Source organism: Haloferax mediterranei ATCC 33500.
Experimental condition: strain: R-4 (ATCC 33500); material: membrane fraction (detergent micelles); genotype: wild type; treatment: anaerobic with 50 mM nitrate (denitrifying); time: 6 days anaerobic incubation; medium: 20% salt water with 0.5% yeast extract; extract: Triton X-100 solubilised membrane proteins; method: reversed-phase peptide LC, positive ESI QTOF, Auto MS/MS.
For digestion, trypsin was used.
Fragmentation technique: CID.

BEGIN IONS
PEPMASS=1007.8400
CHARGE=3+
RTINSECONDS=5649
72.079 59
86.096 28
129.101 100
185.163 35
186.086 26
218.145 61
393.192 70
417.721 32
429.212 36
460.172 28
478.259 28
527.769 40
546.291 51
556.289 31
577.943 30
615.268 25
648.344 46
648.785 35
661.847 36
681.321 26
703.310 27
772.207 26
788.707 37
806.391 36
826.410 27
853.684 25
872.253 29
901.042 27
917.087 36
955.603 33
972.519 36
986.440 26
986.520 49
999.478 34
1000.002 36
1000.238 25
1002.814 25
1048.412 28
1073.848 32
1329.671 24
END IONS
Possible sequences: {"RDDIDAVAVVGAIVTGDTNHDEVIADAAAK": 0.60}
Annotation:
72.079	imm V
86.096	imm L/I
129.101	y1-H2O
393.192	b7^2+
546.291	y6
556.289	b11^2+
615.268	b5
648.344	b13^2+